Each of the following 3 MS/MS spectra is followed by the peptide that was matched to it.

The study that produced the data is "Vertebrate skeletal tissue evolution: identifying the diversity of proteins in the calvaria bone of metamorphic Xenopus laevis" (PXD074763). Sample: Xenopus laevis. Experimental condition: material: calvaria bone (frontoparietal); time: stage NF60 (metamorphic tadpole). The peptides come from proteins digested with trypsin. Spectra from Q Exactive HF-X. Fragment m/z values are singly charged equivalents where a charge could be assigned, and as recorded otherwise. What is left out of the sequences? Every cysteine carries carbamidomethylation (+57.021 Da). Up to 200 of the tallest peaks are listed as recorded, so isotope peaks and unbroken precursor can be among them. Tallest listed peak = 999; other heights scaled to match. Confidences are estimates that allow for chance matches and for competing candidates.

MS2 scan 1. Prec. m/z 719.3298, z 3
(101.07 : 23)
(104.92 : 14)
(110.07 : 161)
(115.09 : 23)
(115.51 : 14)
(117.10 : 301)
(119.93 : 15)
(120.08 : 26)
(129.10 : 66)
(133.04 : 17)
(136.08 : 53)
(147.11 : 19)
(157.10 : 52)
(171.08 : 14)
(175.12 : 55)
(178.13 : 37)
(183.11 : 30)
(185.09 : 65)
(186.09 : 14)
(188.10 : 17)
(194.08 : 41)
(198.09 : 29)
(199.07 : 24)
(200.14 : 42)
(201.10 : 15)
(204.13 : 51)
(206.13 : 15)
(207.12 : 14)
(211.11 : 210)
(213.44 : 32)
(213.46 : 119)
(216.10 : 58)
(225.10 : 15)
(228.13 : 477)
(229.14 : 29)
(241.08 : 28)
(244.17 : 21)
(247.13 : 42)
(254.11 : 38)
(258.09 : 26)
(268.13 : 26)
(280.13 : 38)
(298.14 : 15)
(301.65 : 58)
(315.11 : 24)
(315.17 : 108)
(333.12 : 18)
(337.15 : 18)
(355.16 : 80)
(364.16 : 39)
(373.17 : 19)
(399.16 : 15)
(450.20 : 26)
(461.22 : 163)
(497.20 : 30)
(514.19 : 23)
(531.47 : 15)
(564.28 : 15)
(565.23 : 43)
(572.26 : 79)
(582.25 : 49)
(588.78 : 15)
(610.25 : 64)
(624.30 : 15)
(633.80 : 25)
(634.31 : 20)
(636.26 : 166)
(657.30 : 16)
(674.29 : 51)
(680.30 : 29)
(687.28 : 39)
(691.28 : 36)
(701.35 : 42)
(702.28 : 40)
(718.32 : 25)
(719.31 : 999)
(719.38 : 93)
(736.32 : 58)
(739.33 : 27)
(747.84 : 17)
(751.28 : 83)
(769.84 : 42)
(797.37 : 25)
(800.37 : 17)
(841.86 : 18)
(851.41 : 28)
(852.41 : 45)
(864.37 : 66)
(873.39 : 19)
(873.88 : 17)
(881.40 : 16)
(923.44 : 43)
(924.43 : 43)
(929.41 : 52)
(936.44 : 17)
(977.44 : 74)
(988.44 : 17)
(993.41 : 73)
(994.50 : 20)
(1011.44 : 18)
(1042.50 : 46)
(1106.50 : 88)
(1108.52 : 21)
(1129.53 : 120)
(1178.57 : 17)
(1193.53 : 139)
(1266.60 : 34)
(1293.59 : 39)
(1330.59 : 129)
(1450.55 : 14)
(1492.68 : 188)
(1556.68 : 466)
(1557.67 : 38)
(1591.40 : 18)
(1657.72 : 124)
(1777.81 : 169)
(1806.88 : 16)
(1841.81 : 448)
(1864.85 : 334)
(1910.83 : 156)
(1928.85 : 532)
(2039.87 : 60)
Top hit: VQSPSTPEHSIEIDM(+15.99)GPCR
ID confidence: 0.99
Theoretical neutral mass: 2154.9674 Da
Mass error: +0.1 ppm
Protein: Insulin-like growth factor-binding protein 5 (igfbp5, Q90WV8)
Residues: 168-186
Explained peaks:
y1	175.12
y5	636.26
y6	751.28
y7	864.37
y8	993.41
y9	1106.50
y10	1193.53
y11	1330.59
y13	1556.68
y14	1657.72
y16	1841.81
y17	1928.85
b2	228.13
b3	315.17
y5-64	572.26
y7-64	800.37
y8-64	929.41
y9-64	1042.50
y10-64	1129.53
y11-64	1266.60
y13-64	1492.68
y13-18^2	769.84
y16-64	1777.81
y17-64	1864.85
y17-18	1910.83
y18-17	2039.87
b2-17	211.11
b3-17	298.14
a2	200.14
internal-SP-28	157.10
internal-SP	185.09
internal-QS-28	188.10
internal-QS-18	198.09
internal-QS	216.10
internal-HS	225.10
internal-PC	258.09
internal-GPC	315.11
internal-PEH	364.16
internal-SPST	373.17
internal-PEHSI	564.28
imm Q	101.07
imm H	110.07
imm C(cam)	133.04
b2 M+1	229.14

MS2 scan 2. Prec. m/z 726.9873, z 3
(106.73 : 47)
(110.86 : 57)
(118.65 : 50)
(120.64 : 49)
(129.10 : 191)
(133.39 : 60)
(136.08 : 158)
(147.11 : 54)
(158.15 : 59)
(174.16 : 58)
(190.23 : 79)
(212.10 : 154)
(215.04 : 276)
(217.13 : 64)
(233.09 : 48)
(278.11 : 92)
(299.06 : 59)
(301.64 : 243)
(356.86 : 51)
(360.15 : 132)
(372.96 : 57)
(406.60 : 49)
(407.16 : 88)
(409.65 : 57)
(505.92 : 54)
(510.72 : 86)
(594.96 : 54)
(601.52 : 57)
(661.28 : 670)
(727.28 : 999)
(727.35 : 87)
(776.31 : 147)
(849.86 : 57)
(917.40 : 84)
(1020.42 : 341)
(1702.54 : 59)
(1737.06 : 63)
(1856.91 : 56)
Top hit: YNEIEVAEPNPFDPCCPK
ID confidence: 0.90
Theoretical neutral mass: 2177.9398 Da
Mass error: +0.1 ppm
Explained peaks:
y1	147.11
y5	661.28
y6	776.31
y8	1020.42
y8^2	510.72
b2	278.11
b3	407.16
y1-18	129.10
internal-PN	212.10
internal-PFD	360.15
imm Y	136.08

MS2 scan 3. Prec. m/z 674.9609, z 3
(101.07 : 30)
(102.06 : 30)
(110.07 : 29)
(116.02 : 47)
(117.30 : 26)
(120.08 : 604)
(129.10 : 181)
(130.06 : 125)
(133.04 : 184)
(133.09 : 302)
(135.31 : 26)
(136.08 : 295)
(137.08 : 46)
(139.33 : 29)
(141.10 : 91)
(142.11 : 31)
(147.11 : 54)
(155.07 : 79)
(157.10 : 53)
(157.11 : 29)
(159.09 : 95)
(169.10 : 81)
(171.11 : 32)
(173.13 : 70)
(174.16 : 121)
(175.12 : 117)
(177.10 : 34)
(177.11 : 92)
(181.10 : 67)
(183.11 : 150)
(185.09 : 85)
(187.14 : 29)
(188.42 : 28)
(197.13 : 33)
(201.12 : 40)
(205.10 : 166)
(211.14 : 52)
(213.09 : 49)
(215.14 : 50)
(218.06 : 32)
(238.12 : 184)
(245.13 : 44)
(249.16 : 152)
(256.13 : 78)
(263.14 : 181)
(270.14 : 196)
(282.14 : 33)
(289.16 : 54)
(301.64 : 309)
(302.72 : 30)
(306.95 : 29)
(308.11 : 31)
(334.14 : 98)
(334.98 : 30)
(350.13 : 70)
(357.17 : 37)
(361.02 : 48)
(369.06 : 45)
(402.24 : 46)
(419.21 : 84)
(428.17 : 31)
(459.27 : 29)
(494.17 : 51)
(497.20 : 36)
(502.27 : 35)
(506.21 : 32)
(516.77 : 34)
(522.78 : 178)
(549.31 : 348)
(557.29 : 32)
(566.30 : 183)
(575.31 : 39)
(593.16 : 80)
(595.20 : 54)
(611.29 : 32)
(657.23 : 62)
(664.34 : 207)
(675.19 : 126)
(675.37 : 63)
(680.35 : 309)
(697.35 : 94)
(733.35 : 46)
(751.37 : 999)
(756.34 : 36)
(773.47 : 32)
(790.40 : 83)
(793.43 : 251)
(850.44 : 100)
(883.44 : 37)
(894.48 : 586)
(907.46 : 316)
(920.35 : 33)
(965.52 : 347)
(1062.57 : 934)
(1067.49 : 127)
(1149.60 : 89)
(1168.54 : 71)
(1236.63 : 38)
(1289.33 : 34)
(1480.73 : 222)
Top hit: FGEYCPTTCGVSDFLNR
ID confidence: 0.99
Theoretical neutral mass: 2021.8611 Da
Mass error: -0.1 ppm
Protein: Fibrinogen gamma chain (fgg.S, A0A1L8HLM6)
Residues: 39-55
Explained peaks:
y1	175.12
y2	289.16
y3	402.24
y4	549.31
y5	664.34
y6	751.37
y7	850.44
y8	907.46
y9	1067.49
y10	1168.54
b2	205.10
b3	334.14
b4	497.20
b5	657.23
y6-18	733.35
a2	177.10
internal-GEY	350.13
imm E	102.06
imm F	120.08
imm C(cam)	133.04
imm Y	136.08
imm Y M+1	137.08